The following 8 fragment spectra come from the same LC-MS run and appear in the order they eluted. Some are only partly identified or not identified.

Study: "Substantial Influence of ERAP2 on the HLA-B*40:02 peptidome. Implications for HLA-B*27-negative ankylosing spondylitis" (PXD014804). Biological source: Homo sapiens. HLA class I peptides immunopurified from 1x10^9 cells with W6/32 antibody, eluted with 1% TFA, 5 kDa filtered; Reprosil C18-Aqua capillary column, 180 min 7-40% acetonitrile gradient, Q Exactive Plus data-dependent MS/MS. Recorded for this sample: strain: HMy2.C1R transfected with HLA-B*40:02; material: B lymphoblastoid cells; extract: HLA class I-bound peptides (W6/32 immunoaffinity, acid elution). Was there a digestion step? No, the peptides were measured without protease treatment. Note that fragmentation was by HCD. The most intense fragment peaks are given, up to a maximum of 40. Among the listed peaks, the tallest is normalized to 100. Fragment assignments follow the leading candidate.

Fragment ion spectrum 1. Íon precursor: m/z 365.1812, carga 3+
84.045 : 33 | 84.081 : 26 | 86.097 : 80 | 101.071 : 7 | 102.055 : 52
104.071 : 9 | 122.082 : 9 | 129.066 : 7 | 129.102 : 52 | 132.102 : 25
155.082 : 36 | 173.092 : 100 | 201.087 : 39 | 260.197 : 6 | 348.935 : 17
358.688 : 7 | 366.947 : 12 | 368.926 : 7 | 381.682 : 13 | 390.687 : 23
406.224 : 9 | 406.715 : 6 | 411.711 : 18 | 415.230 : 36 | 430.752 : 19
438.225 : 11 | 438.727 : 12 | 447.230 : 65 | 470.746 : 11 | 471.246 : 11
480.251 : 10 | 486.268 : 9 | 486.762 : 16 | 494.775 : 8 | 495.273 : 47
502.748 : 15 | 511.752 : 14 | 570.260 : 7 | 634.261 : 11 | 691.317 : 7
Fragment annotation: y1 (132.10), y2 (260.20), y7^2 (411.71), y8^2 (447.23), y9^2 (511.75), b2 (201.09), y8-CH4SO^2 (415.23), y8-H2O^2 (438.23), y9-H2O^2 (502.75), a2 (173.09), int(AG-CO) (101.07), int(AG) (129.07), immonium E-H2O (84.05), immonium K-NH3 (84.08), immonium L/I (86.10), immonium E (102.06), y8-H2O^2 M+1 (438.73)
Assignment: AEAGSRM[Oxidation]DKL
Assignment confidence: high
Alternative assignments: none
Monoisotopic mass: 1092.5234 Da

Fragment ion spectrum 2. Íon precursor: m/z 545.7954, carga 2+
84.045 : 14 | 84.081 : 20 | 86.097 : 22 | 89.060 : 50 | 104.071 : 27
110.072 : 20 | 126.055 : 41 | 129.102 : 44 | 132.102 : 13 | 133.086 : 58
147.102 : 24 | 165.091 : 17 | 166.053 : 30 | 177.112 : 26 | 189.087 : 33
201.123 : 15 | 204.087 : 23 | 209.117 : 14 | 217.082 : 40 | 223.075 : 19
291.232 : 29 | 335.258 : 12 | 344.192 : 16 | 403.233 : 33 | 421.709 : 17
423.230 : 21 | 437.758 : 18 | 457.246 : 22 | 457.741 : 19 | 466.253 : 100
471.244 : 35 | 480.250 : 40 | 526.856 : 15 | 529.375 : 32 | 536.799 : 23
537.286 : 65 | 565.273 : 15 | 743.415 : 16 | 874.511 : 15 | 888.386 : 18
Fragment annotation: y1 (132.10), y8 (874.51), y8^2 (437.76), b2 (217.08), b9^2 (480.25), b8-H2O^2 (421.71), b9-H2O^2 (471.24), a2 (189.09), p-NH3^2 (537.29), immonium E-H2O (84.05), immonium K-NH3 (84.08), immonium L/I (86.10)
Assignment: SESKRGNTVL
Assignment confidence: low
Alternative assignments: none

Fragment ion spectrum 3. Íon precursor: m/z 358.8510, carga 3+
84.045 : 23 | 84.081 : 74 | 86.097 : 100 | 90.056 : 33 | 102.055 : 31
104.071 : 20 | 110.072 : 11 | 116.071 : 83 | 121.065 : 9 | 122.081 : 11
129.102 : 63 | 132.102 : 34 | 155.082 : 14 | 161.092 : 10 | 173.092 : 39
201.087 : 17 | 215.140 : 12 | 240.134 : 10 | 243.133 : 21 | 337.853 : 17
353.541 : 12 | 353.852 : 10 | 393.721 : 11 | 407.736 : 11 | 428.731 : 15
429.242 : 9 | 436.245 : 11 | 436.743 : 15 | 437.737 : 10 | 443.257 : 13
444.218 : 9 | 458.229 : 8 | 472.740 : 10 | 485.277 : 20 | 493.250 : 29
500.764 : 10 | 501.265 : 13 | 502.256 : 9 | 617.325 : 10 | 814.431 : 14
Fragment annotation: y1 (132.10), y5 (617.33), y7^2 (437.74), y8^2 (502.26), b2 (201.09), b4 (458.23), y7-H2O^2 (428.73), y8-H2O^2 (493.25), a2 (173.09), immonium E-H2O (84.05), immonium K-NH3 (84.08), immonium L/I (86.10), immonium E (102.06)
Assignment: AEEKEREAL
Assignment confidence: high
Alternative assignments: none
Monoisotopic mass: 1073.5353 Da
Protein's organism: Homo sapiens

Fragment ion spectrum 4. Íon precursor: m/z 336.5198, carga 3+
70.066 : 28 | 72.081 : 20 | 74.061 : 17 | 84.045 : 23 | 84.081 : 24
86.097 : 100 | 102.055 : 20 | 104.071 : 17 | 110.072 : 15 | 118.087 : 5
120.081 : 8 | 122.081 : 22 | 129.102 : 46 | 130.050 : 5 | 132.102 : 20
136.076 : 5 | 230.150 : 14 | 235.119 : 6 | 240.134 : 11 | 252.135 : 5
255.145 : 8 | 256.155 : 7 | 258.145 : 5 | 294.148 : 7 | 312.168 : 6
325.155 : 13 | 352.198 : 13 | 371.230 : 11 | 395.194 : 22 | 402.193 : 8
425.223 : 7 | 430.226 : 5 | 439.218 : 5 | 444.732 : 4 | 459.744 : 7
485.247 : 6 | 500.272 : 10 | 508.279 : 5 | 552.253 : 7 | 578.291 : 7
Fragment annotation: y2 (294.15), y3 (395.19), y4 (508.28), b2 (258.15), b3 (371.23), b4 (500.27), b2-H2O (240.13), a2 (230.15), immonium T (74.06), immonium E-H2O (84.05), immonium K-NH3 (84.08), immonium L/I (86.10), immonium E (102.06)
Assignment: KELEITKM[Oxidation]
Assignment confidence: high
Alternative assignments: none
Monoisotopic mass: 1006.5369 Da
Protein's organism: Homo sapiens

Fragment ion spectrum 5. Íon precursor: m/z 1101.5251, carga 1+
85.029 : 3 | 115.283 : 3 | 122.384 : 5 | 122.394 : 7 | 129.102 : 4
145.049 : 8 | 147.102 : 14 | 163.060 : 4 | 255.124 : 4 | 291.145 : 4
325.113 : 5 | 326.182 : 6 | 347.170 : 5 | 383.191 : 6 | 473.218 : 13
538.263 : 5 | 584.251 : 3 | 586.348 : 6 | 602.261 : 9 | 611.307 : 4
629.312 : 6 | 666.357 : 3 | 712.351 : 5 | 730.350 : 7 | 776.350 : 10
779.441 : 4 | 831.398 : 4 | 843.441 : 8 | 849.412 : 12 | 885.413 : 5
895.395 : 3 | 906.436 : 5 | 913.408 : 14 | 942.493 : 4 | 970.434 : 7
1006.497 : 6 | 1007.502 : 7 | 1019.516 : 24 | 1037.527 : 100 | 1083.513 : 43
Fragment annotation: y3 (326.18), y4 (473.22), y5 (602.26), y6 (730.35), y7 (843.44), b5 (629.31), b6 (776.35), b7 (913.41), b8 (970.43), y5-CH4SO (538.26), y5-H2O (584.25), y6-CH4SO (666.36), y6-H2O (712.35), y7-CH4SO (779.44), b5-H2O (611.31), b7-CH4SO (849.41), b7-H2O (895.40), b8-CH4SO (906.44), a7 (885.41), p-CH4SO (1037.53), p-H2O (1083.51)
Assignment: EEIKEM[Oxidation]HGL
Assignment confidence: high
Alternative assignments: none
Monoisotopic mass: 1100.5172 Da
Protein's organism: Homo sapiens

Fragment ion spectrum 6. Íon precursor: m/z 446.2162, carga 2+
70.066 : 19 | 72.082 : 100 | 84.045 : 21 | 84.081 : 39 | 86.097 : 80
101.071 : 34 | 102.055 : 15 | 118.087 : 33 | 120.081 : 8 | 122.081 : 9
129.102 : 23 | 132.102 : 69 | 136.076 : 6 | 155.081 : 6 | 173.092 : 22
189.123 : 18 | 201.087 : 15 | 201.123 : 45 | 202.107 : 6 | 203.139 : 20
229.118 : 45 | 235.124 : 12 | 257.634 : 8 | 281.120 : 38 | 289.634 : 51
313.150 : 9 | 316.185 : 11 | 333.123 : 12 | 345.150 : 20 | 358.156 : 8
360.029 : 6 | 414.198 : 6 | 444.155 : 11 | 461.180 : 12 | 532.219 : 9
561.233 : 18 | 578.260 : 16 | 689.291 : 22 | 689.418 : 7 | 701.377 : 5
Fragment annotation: y1 (132.10), y2 (203.14), b2 (229.12), b5 (414.20), b6 (561.23), b7 (689.29), a2 (201.12), int(EA-CO) (173.09), int(EA) (201.09), int(GM[Oxidation]Q) (333.12), immonium V (72.08), immonium E-H2O (84.05), immonium L/I (86.10), immonium Q (101.07), immonium E (102.06)
Assignment: VEAGGM[Oxidation]QAL
Assignment confidence: high
Alternative assignments: none
Monoisotopic mass: 890.4168 Da

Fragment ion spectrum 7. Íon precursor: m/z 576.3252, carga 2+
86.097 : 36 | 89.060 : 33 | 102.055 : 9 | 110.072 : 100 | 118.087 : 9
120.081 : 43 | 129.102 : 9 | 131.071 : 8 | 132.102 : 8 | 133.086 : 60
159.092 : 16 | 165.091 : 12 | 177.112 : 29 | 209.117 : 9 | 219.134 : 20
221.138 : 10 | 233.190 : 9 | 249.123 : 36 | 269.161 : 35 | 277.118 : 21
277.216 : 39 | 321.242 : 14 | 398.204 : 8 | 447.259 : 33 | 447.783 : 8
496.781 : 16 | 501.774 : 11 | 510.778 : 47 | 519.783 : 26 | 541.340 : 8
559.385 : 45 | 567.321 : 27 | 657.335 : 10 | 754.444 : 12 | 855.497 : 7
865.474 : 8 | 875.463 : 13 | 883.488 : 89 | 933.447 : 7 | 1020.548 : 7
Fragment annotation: y1 (132.10), y2 (269.16), y3 (398.20), b6 (754.44), b7 (883.49), b8 (1020.55), b8^2 (510.78), b7-H2O (865.47), b8-H2O^2 (501.77), a1 (102.06), a7 (855.50), p-H2O^2 (567.32), immonium L/I (86.10), immonium H (110.07)
Assignment: EEIRILEHL
Assignment confidence: fairly high
Alternative assignments: none
Monoisotopic mass: 1150.6346 Da

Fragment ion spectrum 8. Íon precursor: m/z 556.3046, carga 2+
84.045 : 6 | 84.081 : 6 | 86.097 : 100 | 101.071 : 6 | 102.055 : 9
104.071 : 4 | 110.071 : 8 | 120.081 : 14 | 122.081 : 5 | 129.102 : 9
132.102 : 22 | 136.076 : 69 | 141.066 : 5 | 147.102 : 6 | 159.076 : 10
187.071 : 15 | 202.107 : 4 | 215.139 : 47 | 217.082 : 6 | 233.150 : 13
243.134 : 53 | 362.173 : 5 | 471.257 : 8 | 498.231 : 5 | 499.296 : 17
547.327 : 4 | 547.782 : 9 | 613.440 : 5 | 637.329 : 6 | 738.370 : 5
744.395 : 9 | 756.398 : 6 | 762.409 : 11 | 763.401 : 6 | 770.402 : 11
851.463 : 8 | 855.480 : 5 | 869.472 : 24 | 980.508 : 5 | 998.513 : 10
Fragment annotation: y1 (132.10), y2 (233.15), y4 (471.26), y7 (770.40), y8 (869.47), y9 (998.51), b2 (243.13), b9 (980.51), y8-H2O (851.46), a2 (215.14), immonium E-H2O (84.05), immonium L/I (86.10), immonium E (102.06), immonium H (110.07)
Assignment: IEVDLAHTTL
Assignment confidence: high
Alternative assignments: none
Monoisotopic mass: 1110.5921 Da
Protein's organism: Homo sapiens